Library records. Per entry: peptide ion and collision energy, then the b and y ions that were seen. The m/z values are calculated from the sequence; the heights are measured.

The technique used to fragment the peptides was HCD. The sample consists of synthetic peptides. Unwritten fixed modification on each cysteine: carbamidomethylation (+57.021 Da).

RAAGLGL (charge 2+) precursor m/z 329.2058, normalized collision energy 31
<peaks>
pico 132.10 intens. 79 [y1]
pico 189.12 intens. 49 [y2]
pico 228.15 intens. 4 [b2]
pico 299.18 intens. 5 [b3]
pico 356.20 intens. 100 [b4]
pico 469.29 intens. 39 [b5]
pico 526.31 intens. 59 [b6]
</peaks>

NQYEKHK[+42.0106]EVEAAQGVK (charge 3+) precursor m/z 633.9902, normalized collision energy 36
<peaks>
pico 147.11 intens. 63 [y1]
pico 243.11 intens. 74 [b2]
pico 246.18 intens. 17 [y2]
pico 303.20 intens. 55 [y3]
pico 406.17 intens. 13 [b3]
pico 431.26 intens. 29 [y4]
pico 485.74 intens. 6 [b7²⁺]
pico 502.30 intens. 42 [y5]
pico 535.21 intens. 2 [b4]
pico 550.26 intens. 13 [b8²⁺]
pico 550.80 intens. 7 [y10²⁺]
pico 573.34 intens. 76 [y6]
pico 599.80 intens. 3 [b9²⁺]
pico 619.33 intens. 78 [y11²⁺]
pico 664.32 intens. 4 [b10²⁺]
pico 683.38 intens. 44 [y12²⁺]
pico 699.84 intens. 16 [b11²⁺]
pico 702.38 intens. 100 [y7]
pico 735.35 intens. 3 [b12²⁺]
pico 747.90 intens. 21 [y13²⁺]
pico 800.37 intens. 9 [b6]
pico 801.45 intens. 69 [y8]
pico 829.43 intens. 93 [y14²⁺]
pico 930.49 intens. 70 [y9]
pico 1100.59 intens. 56 [y10]
pico 1237.65 intens. 24 [y11]
</peaks>

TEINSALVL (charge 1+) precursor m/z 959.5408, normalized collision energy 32
<peaks>
pico 231.10 intens. 100 [b2]
pico 231.17 intens. 12 [y2]
pico 344.18 intens. 49 [b3]
pico 458.22 intens. 27 [b4]
pico 545.26 intens. 24 [b5]
pico 616.29 intens. 80 [b6]
pico 729.38 intens. 37 [b7]
pico 828.45 intens. 12 [b8]
</peaks>

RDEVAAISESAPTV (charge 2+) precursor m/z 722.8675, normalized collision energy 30
<peaks>
pico 219.13 intens. 11 [y2]
pico 316.19 intens. 100 [y3]
pico 378.21 intens. 4 [b7²⁺]
pico 387.22 intens. 5 [y4]
pico 421.72 intens. 3 [b8²⁺]
pico 474.26 intens. 1 [y5]
pico 500.25 intens. 2 [b4]
pico 529.76 intens. 2 [b10²⁺]
pico 571.28 intens. 4 [b5]
pico 642.32 intens. 11 [b6]
pico 690.33 intens. 2 [y7]
pico 755.40 intens. 27 [b7]
pico 842.44 intens. 4 [b8]
pico 971.48 intens. 6 [b9]
pico 1058.51 intens. 9 [b10]
pico 1129.55 intens. 71 [b11]
</peaks>